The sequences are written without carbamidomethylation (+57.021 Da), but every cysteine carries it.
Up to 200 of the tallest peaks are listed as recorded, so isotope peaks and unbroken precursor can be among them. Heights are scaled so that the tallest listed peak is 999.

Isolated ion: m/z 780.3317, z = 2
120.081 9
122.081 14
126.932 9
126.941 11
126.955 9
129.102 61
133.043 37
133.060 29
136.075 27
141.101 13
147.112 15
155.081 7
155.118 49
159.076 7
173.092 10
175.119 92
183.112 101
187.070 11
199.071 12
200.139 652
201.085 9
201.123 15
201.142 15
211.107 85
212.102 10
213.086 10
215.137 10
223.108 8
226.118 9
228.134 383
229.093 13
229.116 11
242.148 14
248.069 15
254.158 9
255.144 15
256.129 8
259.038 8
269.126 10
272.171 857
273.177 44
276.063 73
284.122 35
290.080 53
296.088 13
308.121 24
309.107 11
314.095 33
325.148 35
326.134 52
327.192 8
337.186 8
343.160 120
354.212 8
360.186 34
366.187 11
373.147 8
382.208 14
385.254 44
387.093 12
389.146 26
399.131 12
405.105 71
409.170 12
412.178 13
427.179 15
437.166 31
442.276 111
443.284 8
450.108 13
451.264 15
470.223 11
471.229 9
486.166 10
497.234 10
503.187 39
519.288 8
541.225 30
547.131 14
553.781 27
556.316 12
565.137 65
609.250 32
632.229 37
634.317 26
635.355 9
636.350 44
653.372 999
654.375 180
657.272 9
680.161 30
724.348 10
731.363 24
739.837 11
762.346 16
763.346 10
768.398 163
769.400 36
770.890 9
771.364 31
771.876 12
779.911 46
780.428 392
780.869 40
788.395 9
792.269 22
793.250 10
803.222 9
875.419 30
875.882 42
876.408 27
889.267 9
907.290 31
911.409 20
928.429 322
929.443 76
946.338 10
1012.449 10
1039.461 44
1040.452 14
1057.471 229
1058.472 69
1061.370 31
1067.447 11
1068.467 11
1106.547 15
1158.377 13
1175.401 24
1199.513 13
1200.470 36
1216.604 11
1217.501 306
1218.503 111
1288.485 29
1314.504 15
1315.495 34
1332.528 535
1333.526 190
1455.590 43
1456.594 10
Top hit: NLDCECDPNGIPR (0.99)
PTMs: only the fixed ones
Intensity explained: 77%
Bonds covered: 11 of 12
From protein: Uncharacterized protein (AWC38_SpisGene14139, A0A2B4RSH8)
Precursor neutral mass: 1558.649 Da
Order not fixed by the main ion series: N1-L2
Annotated peaks: 133.04 imm(C(cam)), 175.12 y1, 200.14 a2, 201.12 int LD-CO, 201.14 a2 iso1, 211.11 b2-NH3, 212.10 int PN, 213.09 int DP, 228.13 b2, 229.12 int LD, 248.07 int DC-CO, 255.14 y2-NH3, 269.13 int PNG, 272.17 y2, 273.18 y2 iso1, 276.06 int DC, 290.08 int CE, 325.15 b3-H2O, 326.13 b3-NH3, 327.19 y6 2+, 343.16 b3, 382.21 int PNGI, 385.25 y3, 387.09 int DCE-H2O, 389.15 int LDC, 405.11 int DCE, 442.28 y4, 443.28 y4 iso1, 450.11 int CEC, 486.17 b4-NH3, 503.19 b4, 556.32 y5, 565.14 int DCEC, 609.25 y10 2+, 632.23 b5, 636.35 y6-NH3, 653.37 y6, 654.38 y6 iso1, 768.40 y7, 769.40 y7 iso1, 792.27 b6, 907.29 b7, 911.41 y8-NH3, 928.43 y8, 1039.46 y9-H2O, 1057.47 y9, 1058.47 y9 iso1, 1158.38 b10-NH3, 1175.40 b10, 1200.47 y10-NH3, 1217.50 y10, 1218.50 y10 iso1, 1288.49 b11, 1315.50 y11-NH3, 1332.53 y11, 1333.53 y11 iso1

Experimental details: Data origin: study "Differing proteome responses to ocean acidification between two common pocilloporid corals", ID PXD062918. In terms of species, the sample is from Stylophora pistillata. Sample conditions: material: whole body tissue; treatment: seawater pCO2 ~940 ppm; time: 62 days; medium: seawater at 28 C; method: Q Exactive HF, label-free. Proteolysis was carried out with trypsin. Tandem mass spectra were obtained by HCD.